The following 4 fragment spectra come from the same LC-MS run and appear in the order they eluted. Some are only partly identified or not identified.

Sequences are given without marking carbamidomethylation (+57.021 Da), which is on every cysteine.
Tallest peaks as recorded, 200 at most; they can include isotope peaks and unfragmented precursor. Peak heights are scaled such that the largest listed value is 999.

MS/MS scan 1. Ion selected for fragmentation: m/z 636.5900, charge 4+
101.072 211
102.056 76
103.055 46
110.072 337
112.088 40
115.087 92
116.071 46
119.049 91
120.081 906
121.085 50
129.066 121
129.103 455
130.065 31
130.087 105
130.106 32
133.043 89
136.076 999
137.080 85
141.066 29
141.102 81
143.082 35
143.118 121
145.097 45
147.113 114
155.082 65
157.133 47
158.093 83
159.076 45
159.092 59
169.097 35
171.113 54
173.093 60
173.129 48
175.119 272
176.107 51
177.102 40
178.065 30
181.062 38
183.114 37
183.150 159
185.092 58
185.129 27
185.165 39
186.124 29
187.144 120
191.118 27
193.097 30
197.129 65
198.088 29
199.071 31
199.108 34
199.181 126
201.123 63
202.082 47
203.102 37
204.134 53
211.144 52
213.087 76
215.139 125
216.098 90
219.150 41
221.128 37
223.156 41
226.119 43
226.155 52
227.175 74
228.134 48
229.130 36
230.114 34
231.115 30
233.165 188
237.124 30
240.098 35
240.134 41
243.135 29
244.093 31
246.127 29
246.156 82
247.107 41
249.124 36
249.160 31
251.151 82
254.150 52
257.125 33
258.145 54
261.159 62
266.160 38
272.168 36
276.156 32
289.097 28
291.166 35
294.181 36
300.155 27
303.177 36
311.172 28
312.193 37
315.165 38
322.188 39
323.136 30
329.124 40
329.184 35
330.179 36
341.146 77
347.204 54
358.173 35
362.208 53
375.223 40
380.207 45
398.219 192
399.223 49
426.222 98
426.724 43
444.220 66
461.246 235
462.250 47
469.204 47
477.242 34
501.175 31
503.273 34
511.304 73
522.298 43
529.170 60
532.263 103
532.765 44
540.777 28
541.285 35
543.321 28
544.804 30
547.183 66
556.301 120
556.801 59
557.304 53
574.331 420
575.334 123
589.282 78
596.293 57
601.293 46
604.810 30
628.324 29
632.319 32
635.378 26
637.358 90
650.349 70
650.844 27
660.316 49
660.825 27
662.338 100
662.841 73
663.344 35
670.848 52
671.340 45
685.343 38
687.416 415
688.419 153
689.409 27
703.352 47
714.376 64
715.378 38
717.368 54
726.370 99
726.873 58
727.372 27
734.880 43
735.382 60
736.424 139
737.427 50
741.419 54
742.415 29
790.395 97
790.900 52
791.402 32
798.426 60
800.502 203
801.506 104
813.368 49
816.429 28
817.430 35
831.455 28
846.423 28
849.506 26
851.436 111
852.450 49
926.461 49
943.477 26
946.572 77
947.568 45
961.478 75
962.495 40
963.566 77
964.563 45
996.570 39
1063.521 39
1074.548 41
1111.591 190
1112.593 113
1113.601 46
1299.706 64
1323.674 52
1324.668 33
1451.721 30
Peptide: FIHLLRSEDPDQQYLILNTAR as its M+1 isotope 90%
Calculated monoisotopic mass: 2541.3340 Da; Explained intensity: 54%; Order taken from the database: F1-I2, L5-E8, P10-D11
Interpreted peaks: [(101.072, "imm Q"), (102.056, "imm E"), (110.072, "imm H"), (112.088, "imm R-17"), (120.081, "imm F"), (121.085, "imm F iso1"), (136.076, "imm Y"), (137.080, "imm Y iso1"), (145.097, "TA-28 internal"), (155.082, "TA-18 internal"), (158.093, "y1-17"), (173.093, "TA internal"), (175.119, "y1"), (185.092, "DP-28 internal"), (198.088, "NT-18 internal"), (199.181, "LL-28 internal"), (213.087, "DP internal"), (216.098, "NT internal"), (223.156, "IH-28 internal"), (227.175, "LL internal"), (228.134, "LN internal"), (229.130, "y2-17"), (233.165, "a2"), (244.093, "DQ internal"), (246.156, "y2"), (251.151, "IH internal"), (257.125, "QQ internal"), (261.159, "b2"), (311.172, "LNT-18 internal"), (329.184, "LNT internal"), (330.179, "y3-17"), (341.146, "PDQ internal"), (347.204, "y3"), (380.207, "b3-18"), (398.219, "b3"), (399.223, "b3 iso1"), (444.220, "y4-17"), (461.246, "y4"), (462.250, "y4 iso1"), (469.204, "PDQQ internal"), (511.304, "b4"), (556.301, "b9(2+)"), (556.801, "b9(2+) iso1"), (557.304, "b9(2+) iso2"), (574.331, "y5"), (575.334, "y5 iso1"), (662.338, "b11(2+)"), (662.841, "b11(2+) iso1"), (663.344, "b11(2+) iso2"), (687.416, "y6"), (688.419, "y6 iso1"), (717.368, "b12-18(2+)"), (726.370, "b12(2+)"), (726.873, "b12(2+) iso1"), (727.372, "b12(2+) iso2"), (790.395, "b13(2+)"), (790.900, "b13(2+) iso1"), (791.402, "b13(2+) iso2"), (800.502, "y7"), (801.506, "y7 iso1"), (849.506, "b7-18"), (963.566, "y8"), (964.563, "y8 iso1"), (996.570, "b8"), (1111.591, "b9"), (1112.593, "b9 iso1"), (1113.601, "b9 iso2"), (1323.674, "b11"), (1324.668, "b11 iso1"), (1451.721, "b12")]

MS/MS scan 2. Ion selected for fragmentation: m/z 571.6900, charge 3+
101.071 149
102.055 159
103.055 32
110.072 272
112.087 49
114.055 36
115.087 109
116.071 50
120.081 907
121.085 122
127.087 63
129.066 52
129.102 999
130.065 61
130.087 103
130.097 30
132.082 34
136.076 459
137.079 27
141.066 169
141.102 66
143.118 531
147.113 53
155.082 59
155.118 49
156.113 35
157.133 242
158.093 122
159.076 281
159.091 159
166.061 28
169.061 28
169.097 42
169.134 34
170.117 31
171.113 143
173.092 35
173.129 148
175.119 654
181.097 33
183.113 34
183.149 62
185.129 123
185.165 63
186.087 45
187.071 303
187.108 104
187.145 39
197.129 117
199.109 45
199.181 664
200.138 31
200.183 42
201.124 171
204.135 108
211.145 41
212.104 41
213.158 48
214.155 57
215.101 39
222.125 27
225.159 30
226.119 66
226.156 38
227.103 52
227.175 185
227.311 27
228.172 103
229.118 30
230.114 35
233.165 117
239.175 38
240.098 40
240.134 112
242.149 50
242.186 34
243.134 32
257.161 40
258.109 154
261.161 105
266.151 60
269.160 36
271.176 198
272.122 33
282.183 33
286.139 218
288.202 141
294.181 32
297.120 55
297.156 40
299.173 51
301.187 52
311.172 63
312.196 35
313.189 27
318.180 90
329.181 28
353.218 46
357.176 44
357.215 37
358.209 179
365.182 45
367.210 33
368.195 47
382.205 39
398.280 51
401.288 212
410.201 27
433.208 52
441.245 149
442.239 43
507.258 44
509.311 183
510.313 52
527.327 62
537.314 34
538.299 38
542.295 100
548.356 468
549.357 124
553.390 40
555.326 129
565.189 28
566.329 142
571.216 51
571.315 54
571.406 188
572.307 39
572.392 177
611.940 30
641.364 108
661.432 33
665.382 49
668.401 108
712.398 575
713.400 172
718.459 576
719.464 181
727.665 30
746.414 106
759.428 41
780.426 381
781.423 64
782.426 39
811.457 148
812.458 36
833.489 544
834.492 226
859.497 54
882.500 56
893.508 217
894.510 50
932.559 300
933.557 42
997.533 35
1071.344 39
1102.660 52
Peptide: IIKQQGLVDGLFLLR 90%
Calculated monoisotopic mass: 1712.0349 Da; Precursor mass error: +7.8 ppm; Explained intensity: 36%; Order taken from the database: K3-Q5
Interpreted peaks: [(101.071, "imm Q"), (112.087, "imm R-17"), (120.081, "imm F"), (121.085, "imm F iso1"), (158.093, "y1-17"), (169.134, "b3-18(2+)"), (175.119, "y1"), (199.181, "a2"), (200.183, "a2 iso1"), (227.175, "b2"), (233.165, "b4-18(2+)"), (271.176, "y2-17"), (272.122, "VDG internal"), (286.139, "DGL internal"), (288.202, "y2"), (299.173, "QGL internal"), (318.180, "GLF internal"), (401.288, "y3"), (433.208, "DGLF internal"), (442.239, "KQQG internal"), (548.356, "y4"), (549.357, "y4 iso1"), (661.432, "y5"), (668.401, "b6"), (718.459, "y6"), (719.464, "y6 iso1"), (833.489, "y7"), (834.492, "y7 iso1"), (932.559, "y8"), (933.557, "y8 iso1"), (1102.660, "y10")]

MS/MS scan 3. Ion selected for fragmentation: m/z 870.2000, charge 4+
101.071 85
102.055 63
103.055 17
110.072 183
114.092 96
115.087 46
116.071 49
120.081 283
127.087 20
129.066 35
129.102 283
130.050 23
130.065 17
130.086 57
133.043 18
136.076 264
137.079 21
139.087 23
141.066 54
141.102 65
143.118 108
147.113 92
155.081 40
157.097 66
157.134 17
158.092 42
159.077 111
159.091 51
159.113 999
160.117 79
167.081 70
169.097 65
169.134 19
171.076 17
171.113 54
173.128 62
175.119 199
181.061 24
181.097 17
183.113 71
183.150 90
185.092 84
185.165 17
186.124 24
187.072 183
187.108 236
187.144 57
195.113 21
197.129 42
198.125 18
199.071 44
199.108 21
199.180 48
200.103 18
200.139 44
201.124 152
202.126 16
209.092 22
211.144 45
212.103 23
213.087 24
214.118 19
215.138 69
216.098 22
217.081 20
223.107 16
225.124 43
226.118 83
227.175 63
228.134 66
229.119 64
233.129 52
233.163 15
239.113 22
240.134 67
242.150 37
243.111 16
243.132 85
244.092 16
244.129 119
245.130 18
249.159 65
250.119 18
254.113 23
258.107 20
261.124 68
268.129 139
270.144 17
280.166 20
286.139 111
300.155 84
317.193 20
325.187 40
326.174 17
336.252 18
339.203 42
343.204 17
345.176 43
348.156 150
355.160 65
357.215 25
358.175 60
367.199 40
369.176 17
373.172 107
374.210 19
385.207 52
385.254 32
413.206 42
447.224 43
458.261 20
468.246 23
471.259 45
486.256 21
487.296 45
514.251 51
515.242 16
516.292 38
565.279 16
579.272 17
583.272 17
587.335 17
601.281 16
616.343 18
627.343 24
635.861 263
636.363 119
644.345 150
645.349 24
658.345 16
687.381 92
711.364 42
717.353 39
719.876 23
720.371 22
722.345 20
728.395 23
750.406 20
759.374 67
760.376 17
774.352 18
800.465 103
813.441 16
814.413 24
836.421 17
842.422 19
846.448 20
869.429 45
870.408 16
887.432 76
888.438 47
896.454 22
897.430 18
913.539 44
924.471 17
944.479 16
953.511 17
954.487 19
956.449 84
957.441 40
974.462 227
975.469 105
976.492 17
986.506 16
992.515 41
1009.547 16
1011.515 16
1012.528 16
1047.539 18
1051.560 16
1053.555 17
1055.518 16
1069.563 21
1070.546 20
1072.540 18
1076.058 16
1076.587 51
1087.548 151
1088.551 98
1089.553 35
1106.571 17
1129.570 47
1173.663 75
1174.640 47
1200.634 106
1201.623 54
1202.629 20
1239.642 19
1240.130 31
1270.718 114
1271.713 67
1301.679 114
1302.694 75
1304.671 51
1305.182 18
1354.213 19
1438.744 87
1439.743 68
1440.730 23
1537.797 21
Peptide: SVGELPSTVESLQ[+0.9840]KVQEQVHTLLSQDQAQAAR 30%; or SVGELPSTVESLQKVQ[+0.9840]EQVHTLLSQDQAQAAR 30%; or SVGELPSTVESLQKVQEQ[+0.9840]VHTLLSQDQAQAAR 25%
Positional isomers that this scan does not fully resolve.
Interpreted peaks, assuming the first: [(101.071, "imm Q"), (102.055, "imm E"), (110.072, "imm H"), (158.092, "y1-17"), (159.113, "a2"), (160.117, "a2 iso1"), (169.097, "b2-18"), (175.119, "y1"), (187.108, "b2"), (226.118, "b3-18"), (244.129, "b3"), (245.130, "b3 iso1"), (268.129, "VGE-18 internal"), (286.139, "VGE internal"), (300.155, "GEL internal"), (317.193, "y3"), (345.176, "a4"), (355.160, "b4-18"), (357.215, "Q[+0.9840]KV internal"), (373.172, "b4"), (385.207, "PSTV internal"), (458.261, "a5"), (468.246, "b5-18"), (486.256, "b5"), (514.251, "PSTVE internal"), (516.292, "y5"), (601.281, "PSTVES internal"), (644.345, "y6"), (645.349, "y6 iso1"), (711.364, "y13-17(2+)"), (719.876, "y13(2+)"), (720.371, "y13(2+) iso1"), (759.374, "y7"), (760.376, "y7 iso1"), (887.432, "y8"), (888.438, "y8 iso1"), (956.449, "y9-18"), (957.441, "y9-17"), (974.462, "y9"), (975.469, "y9 iso1"), (1011.515, "y18(2+)"), (1087.548, "y10"), (1088.551, "y10 iso1"), (1089.553, "y10 iso2"), (1200.634, "y11"), (1301.679, "y12"), (1304.671, "y23(2+)"), (1305.182, "y23(2+) iso1"), (1354.213, "y24(2+)"), (1438.744, "y13"), (1439.743, "y13 iso1"), (1537.797, "y14")]

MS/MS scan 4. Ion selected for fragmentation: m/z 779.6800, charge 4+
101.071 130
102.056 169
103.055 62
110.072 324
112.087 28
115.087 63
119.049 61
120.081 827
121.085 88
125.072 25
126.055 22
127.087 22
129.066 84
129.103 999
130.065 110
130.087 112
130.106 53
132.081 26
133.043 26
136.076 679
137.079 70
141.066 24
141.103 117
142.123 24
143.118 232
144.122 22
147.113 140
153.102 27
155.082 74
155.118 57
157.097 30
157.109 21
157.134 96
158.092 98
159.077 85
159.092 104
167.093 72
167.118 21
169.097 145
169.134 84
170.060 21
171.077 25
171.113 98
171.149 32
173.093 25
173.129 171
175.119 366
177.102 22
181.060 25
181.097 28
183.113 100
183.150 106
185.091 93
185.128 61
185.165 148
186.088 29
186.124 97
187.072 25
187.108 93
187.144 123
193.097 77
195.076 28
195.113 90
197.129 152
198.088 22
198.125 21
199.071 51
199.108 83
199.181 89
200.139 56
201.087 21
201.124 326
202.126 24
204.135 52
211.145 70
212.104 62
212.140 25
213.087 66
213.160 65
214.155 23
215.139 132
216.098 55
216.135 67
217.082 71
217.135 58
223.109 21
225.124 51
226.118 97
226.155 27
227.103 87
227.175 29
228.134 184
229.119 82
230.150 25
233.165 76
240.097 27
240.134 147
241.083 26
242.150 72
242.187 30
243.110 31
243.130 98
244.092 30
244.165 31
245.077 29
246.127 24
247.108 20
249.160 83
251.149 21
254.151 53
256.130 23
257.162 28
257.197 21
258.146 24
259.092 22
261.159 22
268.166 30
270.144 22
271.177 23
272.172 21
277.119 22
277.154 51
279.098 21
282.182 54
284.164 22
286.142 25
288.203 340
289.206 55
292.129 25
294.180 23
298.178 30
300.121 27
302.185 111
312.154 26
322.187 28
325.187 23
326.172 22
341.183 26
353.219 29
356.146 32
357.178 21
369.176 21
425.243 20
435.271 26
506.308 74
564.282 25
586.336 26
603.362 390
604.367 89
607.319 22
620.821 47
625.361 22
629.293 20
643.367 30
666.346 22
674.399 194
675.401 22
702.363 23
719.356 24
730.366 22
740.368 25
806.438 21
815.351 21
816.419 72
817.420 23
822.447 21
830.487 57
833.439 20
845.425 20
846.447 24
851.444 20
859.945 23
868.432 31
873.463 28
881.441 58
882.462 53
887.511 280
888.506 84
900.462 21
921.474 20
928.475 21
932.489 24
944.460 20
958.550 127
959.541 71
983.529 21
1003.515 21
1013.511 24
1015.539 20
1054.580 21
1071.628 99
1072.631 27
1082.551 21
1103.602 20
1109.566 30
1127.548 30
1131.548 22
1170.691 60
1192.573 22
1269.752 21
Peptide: KKEKEPEEELYDLSKVVLAGGVAPALFR 99%
Calculated monoisotopic mass: 3114.6965 Da; Precursor mass error: -1.8 ppm; Explained intensity: 42%; Order taken from the database: E3-E5, P6-E9, D12-L13, S14-K15, G21-V22
Interpreted peaks: [(102.056, "imm E"), (112.087, "imm R-17"), (120.081, "imm F"), (121.085, "imm F iso1"), (129.103, "b2(2+)"), (136.076, "imm Y"), (137.079, "imm Y iso1"), (157.109, "y1-18"), (158.092, "y1-17"), (175.119, "y1"), (186.088, "AGG internal"), (228.134, "GVA internal"), (240.134, "APA internal"), (242.150, "LAG internal"), (249.160, "b4-17(2+)"), (257.197, "b2"), (268.166, "VAP internal"), (282.182, "PAL internal"), (302.185, "y5(2+)"), (322.187, "y2"), (325.187, "GVAP internal"), (353.219, "APAL internal"), (356.146, "EPE internal"), (435.271, "y3"), (506.308, "y4"), (564.282, "b9(2+)"), (586.336, "y5-17"), (603.362, "y5"), (604.367, "y5 iso1"), (620.821, "b10(2+)"), (625.361, "b5-18"), (643.367, "b5"), (674.399, "y6"), (675.401, "y6 iso1"), (702.363, "b11(2+)"), (816.419, "b13(2+)"), (830.487, "y8"), (887.511, "y9"), (888.506, "y9 iso1"), (958.550, "y10"), (1071.628, "y11"), (1072.631, "y11 iso1"), (1109.566, "b9-18"), (1127.548, "b9"), (1170.691, "y12"), (1269.752, "y13")]

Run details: Material from Homo sapiens was analysed. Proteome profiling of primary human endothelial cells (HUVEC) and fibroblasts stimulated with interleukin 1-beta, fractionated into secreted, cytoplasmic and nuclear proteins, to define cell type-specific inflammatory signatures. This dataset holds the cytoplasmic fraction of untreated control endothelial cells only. Conditions of this sample: strain: HUVEC (primary human umbilical vein endothelial cells); material: endothelial cells; extract: cytoplasmic protein fraction; treatment: untreated control; method: Q Exactive, data-dependent acquisition, label-free. Enzymatic digestion was performed using trypsin. The spectra were recorded with HCD fragmentation.